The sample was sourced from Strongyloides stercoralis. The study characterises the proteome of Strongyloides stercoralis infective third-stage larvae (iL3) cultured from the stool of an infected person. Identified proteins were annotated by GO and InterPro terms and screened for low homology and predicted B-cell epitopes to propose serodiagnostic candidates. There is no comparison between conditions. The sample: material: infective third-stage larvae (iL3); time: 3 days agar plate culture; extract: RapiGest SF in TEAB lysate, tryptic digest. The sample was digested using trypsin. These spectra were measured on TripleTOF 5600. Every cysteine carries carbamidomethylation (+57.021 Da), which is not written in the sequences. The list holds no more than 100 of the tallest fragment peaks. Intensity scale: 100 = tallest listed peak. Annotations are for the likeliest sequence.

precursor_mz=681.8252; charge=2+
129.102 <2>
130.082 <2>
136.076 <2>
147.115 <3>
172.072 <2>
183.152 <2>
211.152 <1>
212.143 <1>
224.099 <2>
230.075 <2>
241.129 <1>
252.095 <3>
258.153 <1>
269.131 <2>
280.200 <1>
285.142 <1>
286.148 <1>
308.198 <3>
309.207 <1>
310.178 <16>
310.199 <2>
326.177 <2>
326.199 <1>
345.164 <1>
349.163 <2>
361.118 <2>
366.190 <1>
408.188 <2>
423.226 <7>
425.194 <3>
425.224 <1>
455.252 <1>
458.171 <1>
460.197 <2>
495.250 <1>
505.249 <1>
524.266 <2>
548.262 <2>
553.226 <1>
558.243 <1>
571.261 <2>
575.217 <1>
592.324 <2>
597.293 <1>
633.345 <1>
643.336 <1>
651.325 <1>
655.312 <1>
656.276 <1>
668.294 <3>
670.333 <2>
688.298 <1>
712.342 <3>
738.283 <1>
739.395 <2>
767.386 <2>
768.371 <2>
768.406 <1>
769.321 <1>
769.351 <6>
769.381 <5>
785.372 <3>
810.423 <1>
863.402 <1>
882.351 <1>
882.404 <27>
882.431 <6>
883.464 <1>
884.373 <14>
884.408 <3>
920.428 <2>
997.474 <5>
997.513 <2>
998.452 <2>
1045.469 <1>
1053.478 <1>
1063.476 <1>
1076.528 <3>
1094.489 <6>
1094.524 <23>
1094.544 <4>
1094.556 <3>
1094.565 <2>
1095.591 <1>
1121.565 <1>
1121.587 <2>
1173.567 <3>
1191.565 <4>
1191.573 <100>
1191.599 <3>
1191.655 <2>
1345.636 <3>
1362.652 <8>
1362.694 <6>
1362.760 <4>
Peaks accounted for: 129.102 = y1-H2O, 136.076 = imm Y, 147.115 = y1, 172.072 = b2, 241.129 = a3, 252.095 = b3-NH3, 308.198 = internal PPI, 310.178 = y2, 361.118 = internal DGGM, 423.226 = internal PPID, 524.266 = y4, 571.261 = internal PIDGGM, 655.312 = y5, 712.342 = y6, 769.351 = y7, 884.373 = y8, 920.428 = b10-H2O, 997.474 = y9, 1053.478 = b11, 1076.528 = y10-H2O, 1094.524 = y10, 1173.567 = y11-H2O, 1191.573 = y11
Peptide call: GNPPIDGGMVDYK
Estimated probability: 99%
Next best: nothing close
Modified residues: none
Chemical formula: C59H91N15O20S
Intensity explained: 55%
Cleavages seen: 10 of 12
Neutral mass: 1361.636 Da
Stretches of unproven order: G1-N2, V10-D11